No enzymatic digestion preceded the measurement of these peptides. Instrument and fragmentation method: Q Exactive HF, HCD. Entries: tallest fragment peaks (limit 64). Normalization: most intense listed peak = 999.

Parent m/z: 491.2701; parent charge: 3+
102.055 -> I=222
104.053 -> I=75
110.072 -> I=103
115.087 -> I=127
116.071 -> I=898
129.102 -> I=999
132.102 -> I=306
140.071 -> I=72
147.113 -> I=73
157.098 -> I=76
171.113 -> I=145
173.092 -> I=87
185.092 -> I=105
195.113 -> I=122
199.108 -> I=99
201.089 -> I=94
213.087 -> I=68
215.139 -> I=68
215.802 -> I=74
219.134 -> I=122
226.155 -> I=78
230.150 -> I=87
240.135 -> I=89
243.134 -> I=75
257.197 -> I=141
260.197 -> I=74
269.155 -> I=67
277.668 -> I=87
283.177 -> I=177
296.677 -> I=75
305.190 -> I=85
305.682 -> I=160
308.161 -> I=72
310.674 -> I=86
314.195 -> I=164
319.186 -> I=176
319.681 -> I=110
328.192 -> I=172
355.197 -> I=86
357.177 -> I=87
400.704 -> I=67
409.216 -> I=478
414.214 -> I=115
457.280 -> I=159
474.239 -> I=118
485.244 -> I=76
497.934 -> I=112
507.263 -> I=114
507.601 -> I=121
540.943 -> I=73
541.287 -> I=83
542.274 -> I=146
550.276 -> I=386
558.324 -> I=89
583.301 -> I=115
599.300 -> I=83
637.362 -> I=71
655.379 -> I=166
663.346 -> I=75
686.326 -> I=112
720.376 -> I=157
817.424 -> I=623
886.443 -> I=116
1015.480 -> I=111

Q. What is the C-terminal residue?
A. Residue: leucine or isoleucine (L/I).

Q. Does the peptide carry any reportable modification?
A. No.

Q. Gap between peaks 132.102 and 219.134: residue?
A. The residue mass of serine (S) is 87.032, which matches the gap of 87.032.

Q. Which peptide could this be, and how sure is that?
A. KKAEPTPGKMQGSL (confidence 99%)

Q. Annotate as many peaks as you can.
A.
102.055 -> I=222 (E immonium)
104.053 -> I=75 (M immonium)
110.072 -> I=103 (?)
115.087 -> I=127 (?)
116.071 -> I=898 (?)
129.102 -> I=999 (b(2)^2)
132.102 -> I=306 (y(1))
140.071 -> I=72 (?)
147.113 -> I=73 (?)
157.098 -> I=76 (?)
171.113 -> I=145 (internal PT-CO)
173.092 -> I=87 (internal AE-CO)
185.092 -> I=105 (?)
195.113 -> I=122 (?)
199.108 -> I=99 (internal PT)
201.089 -> I=94 (internal AE)
213.087 -> I=68 (?)
215.139 -> I=68 (?)
215.802 -> I=74 (?)
219.134 -> I=122 (y(2))
226.155 -> I=78 (?)
230.150 -> I=87 (?)
240.135 -> I=89 (?)
243.134 -> I=75 (?)
257.197 -> I=141 (b(2))
260.197 -> I=74 (?)
269.155 -> I=67 (b(5)-NH3^2)
277.668 -> I=87 (b(5)^2)
283.177 -> I=177 (internal PGK)
296.677 -> I=75 (?)
305.190 -> I=85 (?)
305.682 -> I=160 (?)
308.161 -> I=72 (?)
310.674 -> I=86 (?)
314.195 -> I=164 (?)
319.186 -> I=176 (b(6)-H2O^2)
319.681 -> I=110 (b(6)-NH3^2)
328.192 -> I=172 (b(6)^2)
355.197 -> I=86 (?)
357.177 -> I=87 (?)
400.704 -> I=67 (y(8)-NH3^2)
409.216 -> I=478 (y(8)^2)
414.214 -> I=115 (internal PGKM)
457.280 -> I=159 (b(4))
474.239 -> I=118 (?)
485.244 -> I=76 (?)
497.934 -> I=112 (?)
507.263 -> I=114 (?)
507.601 -> I=121 (?)
540.943 -> I=73 (?)
541.287 -> I=83 (?)
542.274 -> I=146 (internal PGKMQ)
550.276 -> I=386 (?)
558.324 -> I=89 (?)
583.301 -> I=115 (?)
599.300 -> I=83 (y(12)-H2O^2)
637.362 -> I=71 (b(6)-H2O)
655.379 -> I=166 (b(6))
663.346 -> I=75 (y(6))
686.326 -> I=112 (?)
720.376 -> I=157 (y(7))
817.424 -> I=623 (y(8))
886.443 -> I=116 (?)
1015.480 -> I=111 (?)

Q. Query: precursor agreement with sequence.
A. A theoretical m/z of 491.2694 puts the error at +1.4 ppm.

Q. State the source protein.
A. Fast skeletal muscle myosin heavy chain isoform 2 (G0YU49), residues 205 to 218 (other genes whose proteins hold it: 4).